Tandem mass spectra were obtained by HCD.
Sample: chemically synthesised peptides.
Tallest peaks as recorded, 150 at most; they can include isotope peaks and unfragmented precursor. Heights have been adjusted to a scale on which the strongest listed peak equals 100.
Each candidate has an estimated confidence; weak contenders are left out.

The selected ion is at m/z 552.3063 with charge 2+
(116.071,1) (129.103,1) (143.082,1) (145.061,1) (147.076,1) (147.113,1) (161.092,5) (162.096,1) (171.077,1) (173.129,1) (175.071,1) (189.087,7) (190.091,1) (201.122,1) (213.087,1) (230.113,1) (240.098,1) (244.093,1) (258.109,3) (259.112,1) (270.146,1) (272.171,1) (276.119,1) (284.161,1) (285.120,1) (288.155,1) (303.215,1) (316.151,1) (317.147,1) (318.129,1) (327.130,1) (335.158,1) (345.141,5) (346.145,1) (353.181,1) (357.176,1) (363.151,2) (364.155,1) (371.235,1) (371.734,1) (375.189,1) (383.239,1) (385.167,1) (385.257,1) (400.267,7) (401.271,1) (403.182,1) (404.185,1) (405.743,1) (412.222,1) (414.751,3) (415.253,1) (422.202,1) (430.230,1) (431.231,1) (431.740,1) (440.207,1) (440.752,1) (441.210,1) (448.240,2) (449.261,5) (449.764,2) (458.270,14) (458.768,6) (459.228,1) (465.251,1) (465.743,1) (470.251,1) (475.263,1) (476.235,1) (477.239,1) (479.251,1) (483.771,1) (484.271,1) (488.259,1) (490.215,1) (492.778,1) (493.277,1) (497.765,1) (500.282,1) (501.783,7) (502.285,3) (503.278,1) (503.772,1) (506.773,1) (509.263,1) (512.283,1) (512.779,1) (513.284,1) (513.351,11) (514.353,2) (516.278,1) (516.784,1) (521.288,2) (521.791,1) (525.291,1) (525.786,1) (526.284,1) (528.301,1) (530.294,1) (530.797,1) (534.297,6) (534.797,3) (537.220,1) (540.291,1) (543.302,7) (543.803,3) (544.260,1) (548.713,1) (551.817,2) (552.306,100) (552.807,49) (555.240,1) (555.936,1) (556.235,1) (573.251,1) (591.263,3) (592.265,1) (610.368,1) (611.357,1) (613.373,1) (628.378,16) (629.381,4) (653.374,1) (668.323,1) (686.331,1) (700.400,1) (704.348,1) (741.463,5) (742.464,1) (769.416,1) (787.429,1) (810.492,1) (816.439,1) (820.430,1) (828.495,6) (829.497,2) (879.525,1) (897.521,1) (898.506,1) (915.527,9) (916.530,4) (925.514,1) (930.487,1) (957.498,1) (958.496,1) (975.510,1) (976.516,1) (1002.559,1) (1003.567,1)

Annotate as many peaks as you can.
129.10 y1-H2O, 147.08 int. SS-CO, 147.11 y1, 161.09 a2, 162.10 a2 M+1, 171.08 b2-H2O, 173.13 int. SI-CO, 175.07 int. SS, 189.09 b2, 190.09 b2 M+1, 201.12 int. SI, 258.11 b3-H2O, 259.11 b3-H2O M+1, 270.15 int. SSI-H2O, 276.12 b3, 288.16 int. SSI, 303.22 y2, 316.15 int. SID, 335.16 a4, 345.14 b4-H2O, 346.15 b4-H2O M+1, 363.15 b4, 364.16 b4 M+1, 371.24 y6^2, 371.73 y6^2 M+1, 375.19 int. SSSI, 383.24 y3-NH3, 400.27 y3, 401.27 y3 M+1, 403.18 int. SSID, 404.19 int. SSID M+1, 405.74 y7-H2O^2, 414.75 y7^2, 415.25 y7^2 M+1, 448.24 a5, 449.26 y8-H2O^2, 449.76 y8-H2O^2 M+1, 458.27 y8^2, 458.77 y8^2 M+1, 470.25 b9-H2O^2, 476.24 b5, 477.24 b5 M+1, 479.25 b9^2, 492.78 y9-H2O^2, 493.28 y9-H2O^2 M+1, 501.78 y9^2, 502.29 y9^2 M+1, 513.35 y4, 514.35 y4 M+1, 543.30 precursor-H2O^2, 543.80 precursor-H2O^2 M+1, 552.31 precursor^2, 552.81 precursor^2 M+1, 573.25 b6-H2O, 591.26 b6, 592.27 b6 M+1, 610.37 y5-H2O, 611.36 y5-NH3, 628.38 y5, 629.38 y5 M+1, 686.33 b7-H2O, 704.35 b7, 741.46 y6, 742.46 y6 M+1, 828.50 y7, 829.50 y7 M+1, 897.52 y8-H2O, 898.51 y8-NH3, 915.53 y8, 916.53 y8 M+1, 957.50 b9, 958.50 b9 M+1, 1002.56 y9, 1003.57 y9 M+1

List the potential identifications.
TSSSIDLPRK
Estimated probability: 0.99

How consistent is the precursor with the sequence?
The error is -0.2 ppm relative to the theoretical m/z of 552.3064.

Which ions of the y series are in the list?
y1, y2, y3, y4, y5, y6, y7, y8 and y9.

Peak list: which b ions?
b2, b3, b4, b5, b6, b7 and b9.